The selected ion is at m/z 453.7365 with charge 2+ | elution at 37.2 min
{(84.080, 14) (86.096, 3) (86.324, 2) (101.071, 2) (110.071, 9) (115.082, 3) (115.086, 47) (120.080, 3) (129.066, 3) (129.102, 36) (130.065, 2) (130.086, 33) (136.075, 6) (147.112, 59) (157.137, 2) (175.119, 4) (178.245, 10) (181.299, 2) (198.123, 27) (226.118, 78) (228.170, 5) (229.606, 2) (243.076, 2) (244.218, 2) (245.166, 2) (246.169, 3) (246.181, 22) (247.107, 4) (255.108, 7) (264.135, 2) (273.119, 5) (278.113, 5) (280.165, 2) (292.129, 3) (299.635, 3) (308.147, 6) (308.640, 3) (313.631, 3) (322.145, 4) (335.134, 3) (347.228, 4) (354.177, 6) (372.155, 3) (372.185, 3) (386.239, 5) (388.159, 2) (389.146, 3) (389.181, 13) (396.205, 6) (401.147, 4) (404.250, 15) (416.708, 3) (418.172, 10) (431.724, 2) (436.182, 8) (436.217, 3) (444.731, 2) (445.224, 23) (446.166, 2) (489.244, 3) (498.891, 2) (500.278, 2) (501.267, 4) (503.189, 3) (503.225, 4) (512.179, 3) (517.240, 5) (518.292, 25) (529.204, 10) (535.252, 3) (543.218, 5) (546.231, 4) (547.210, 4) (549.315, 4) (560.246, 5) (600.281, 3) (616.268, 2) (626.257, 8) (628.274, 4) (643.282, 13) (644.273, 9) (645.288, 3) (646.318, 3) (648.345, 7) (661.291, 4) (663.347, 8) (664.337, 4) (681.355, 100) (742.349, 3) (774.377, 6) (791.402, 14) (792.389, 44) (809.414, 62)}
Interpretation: PQYNGTVK
How sure: 0.99
Alternatives: none
Mods: none
Elemental formula: C40H63N11O13
Calculated mass: 905.4607 Da
Intensity explained: 74%
Bonds covered: 7 of 7
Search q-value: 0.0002
Neutral mass: 905.458 Da
Assigned peaks:
ion	m/z
y1	147.11
y2	246.18
y3	347.23
y4	404.25
y5	518.29
y6	681.36
y7	809.41
b2	226.12
b3	389.18
b4	503.23
b5	560.25
b6	661.29
y1-H2O	129.10
y1-NH3	130.09
y2-H2O	228.17
y4-H2O	386.24
y5-H2O	500.28
y5-NH3	501.27
y6-H2O	663.35
y7-H2O	791.40
y7-NH3	792.39
y7-H2O++	396.21
b3-NH3	372.16
b5-NH3	543.22
b6-H2O	643.28
b6-NH3	644.27
b7-H2O	742.35
a2	198.12
parent-H2O++	444.73
parent-NH3++	445.22
internal NGT-H2O	255.11
internal QY-CO	264.14
internal NGT	273.12
internal YN	278.11
internal QY	292.13
internal YNG	335.13
internal NGTV	372.19
internal YNGT	436.18
K-NH3 immonium	84.08
Q immonium	101.07
Y immonium	136.08

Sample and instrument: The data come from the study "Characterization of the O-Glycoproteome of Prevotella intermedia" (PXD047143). Sample origin: Prevotella intermedia ATCC 25611 = DSM 20706. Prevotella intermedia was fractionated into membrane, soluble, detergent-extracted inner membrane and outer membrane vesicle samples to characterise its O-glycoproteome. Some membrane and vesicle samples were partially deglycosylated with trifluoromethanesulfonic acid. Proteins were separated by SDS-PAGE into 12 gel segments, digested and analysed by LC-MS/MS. Recorded for this sample: strain: ATCC 25611. Enzyme used for proteolysis: trypsin. Spectrometer: Orbitrap Fusion Lumos.